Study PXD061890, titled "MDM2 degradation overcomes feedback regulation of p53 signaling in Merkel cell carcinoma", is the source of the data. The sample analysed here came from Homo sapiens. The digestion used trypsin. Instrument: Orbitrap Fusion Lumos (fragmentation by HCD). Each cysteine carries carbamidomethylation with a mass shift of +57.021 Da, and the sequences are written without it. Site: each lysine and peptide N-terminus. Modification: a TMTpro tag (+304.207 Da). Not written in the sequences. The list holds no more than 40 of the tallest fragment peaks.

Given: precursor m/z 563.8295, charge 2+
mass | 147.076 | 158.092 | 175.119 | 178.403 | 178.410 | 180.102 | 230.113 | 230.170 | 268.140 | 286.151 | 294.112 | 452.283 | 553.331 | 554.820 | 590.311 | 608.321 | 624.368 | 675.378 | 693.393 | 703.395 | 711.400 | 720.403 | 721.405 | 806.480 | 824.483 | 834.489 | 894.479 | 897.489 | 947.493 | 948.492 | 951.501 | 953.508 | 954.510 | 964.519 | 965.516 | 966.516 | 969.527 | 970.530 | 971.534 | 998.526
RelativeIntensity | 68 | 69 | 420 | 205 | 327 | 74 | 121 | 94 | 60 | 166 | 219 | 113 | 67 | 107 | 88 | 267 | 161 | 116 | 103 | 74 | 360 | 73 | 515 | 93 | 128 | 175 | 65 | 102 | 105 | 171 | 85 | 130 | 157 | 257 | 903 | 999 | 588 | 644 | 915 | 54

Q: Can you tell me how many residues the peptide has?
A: Its length is 7 residues.

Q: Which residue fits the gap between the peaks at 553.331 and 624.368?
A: The separation is 71.037, consistent with alanine (A) at residue mass 71.037.

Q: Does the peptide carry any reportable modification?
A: No, none to report.

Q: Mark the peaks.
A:
y1-NH3	158.092
y1	175.119
y2-NH3	286.151
b1	452.283
b2	553.331
p-H2O 2+	554.820
b3	624.368
y6	675.378
b4-H2O	693.393
b4	711.400
b5-H2O	806.480
b5	824.483

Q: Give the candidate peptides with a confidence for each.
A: {"FTASIQR": "99%"}